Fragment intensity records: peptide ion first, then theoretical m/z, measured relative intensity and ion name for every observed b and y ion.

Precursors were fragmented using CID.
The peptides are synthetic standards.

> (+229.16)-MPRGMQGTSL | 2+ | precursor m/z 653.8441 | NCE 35
• 219.1339 6 y(2)
• 361.2107 46 b(1)
• 401.7169 6 b(5)++
• 458.2635 3 b(2)
• 465.7462 11 b(6)++
• 494.2569 14 b(7)++
• 505.2617 6 y(5)
• 544.7808 31 b(8)++
• 588.2968 89 b(9)++
• 614.3646 17 b(3)
• 636.3021 43 y(6)
• 671.3860 17 b(4)
• 802.4265 6 b(5)
• 930.4851 11 b(6)
• 946.4775 100 y(9)
• 987.5065 6 b(7)
• 1088.5542 6 b(8)

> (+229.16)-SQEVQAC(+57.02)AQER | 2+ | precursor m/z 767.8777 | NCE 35
• 304.1616 4 y(2)
• 317.2022 18 b(1)
• 432.2201 6 y(3)
• 445.2608 26 b(2)
• 503.2572 16 y(4)
• 545.7509 2 y(9)++
• 574.3034 100 b(3)
• 663.2879 21 y(5)
• 673.3718 60 b(4)
• 734.3250 43 y(6)
• 801.4304 62 b(5)
• 862.3836 46 y(7)
• 872.4675 55 b(6)
• 961.4520 69 y(8)
• 1032.4982 33 b(7)
• 1090.4946 30 y(9)
• 1103.5353 26 b(8)
• 1218.5531 22 y(10)
• 1231.5939 17 b(9)
• 1360.6365 38 b(10)

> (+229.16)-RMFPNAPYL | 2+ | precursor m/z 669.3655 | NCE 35
• 295.1652 7 y(2)
• 381.2201 2 b(4)++
• 386.2713 6 b(1)
• 392.2180 23 y(3)
• 438.2416 21 b(5)++
• 463.2551 7 y(4)
• 473.7602 25 b(6)++
• 517.3118 5 b(2)
• 522.2866 49 b(7)++
• 603.8182 100 b(8)++
• 664.3802 3 b(3)
• 674.3508 2 y(6)
• 761.4330 1 b(4)
• 821.4192 5 y(7)
• 875.4759 16 b(5)
• 946.5130 55 b(6)
• 1206.6292 2 b(8)

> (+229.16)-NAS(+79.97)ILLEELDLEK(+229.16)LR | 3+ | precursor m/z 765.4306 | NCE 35
• 288.2030 2 y(2)
• 323.2341 17 y(3)++
• 344.2131 8 b(1)
• 387.7554 6 y(4)++
• 415.2502 8 b(2)
• 444.2974 85 y(5)++
• 501.8109 4 y(6)++
• 558.3529 38 y(7)++
• 582.2486 5 b(3)
• 622.8742 34 y(8)++
• 645.4609 10 y(3)
• 687.3955 23 y(9)++
• 695.3327 4 b(4)
• 743.9376 49 y(10)++
• 774.5035 6 y(4)
• 800.4796 34 y(11)++
• 808.4167 13 b(5)
• 857.0216 100 y(12)++
• 887.5876 8 y(5)
• 921.5008 11 b(6)
• 940.5208 8 y(13)++
• 976.0394 9 y(14)++
• 1002.6145 14 y(6)
• 1004.0444 10 b(13)++
• 1050.5433 7 b(7)
• 1060.5864 7 b(14)++
• 1115.6986 5 y(7)
• 1179.5859 6 b(8)
• 1244.7412 3 y(8)
• 1292.6700 3 b(9)
• 1373.7838 6 y(9)
• 1407.6970 8 b(10)

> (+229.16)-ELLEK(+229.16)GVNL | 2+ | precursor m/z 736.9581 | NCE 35
• 359.2128 4 b(1)
• 444.7712 2 y(6)++
• 472.2969 15 b(2)
• 536.3444 17 b(5)++
• 557.8553 1 y(8)++
• 564.8551 22 b(6)++
• 585.3809 9 b(3)
• 614.3893 51 b(7)++
• 671.4108 100 b(8)++
• 714.4235 23 b(4)
• 759.4926 15 y(5)
• 888.5352 9 y(6)
• 1001.6193 15 y(7)
• 1071.6814 2 b(5)
• 1114.7034 5 y(8)
• 1128.7029 2 b(6)
• 1227.7712 2 b(7)

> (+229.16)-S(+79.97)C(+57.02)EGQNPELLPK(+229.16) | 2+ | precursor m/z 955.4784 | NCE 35
• 376.2757 12 y(1)
• 397.1686 3 b(1)
• 473.3285 100 y(2)
• 586.4125 19 y(3)
• 686.2418 8 b(3)
• 699.4966 11 y(4)
• 743.2632 4 b(4)
• 871.3218 12 b(5)
• 925.5920 43 y(6)
• 985.3648 31 b(6)
• 1039.6349 11 y(7)
• 1167.6935 3 y(8)
• 1211.4601 8 b(8)
• 1224.7150 9 y(9)
• 1324.5442 19 b(9)
• 1353.7576 2 y(10)
• 1437.6283 45 b(10)
• 1513.7882 5 y(11)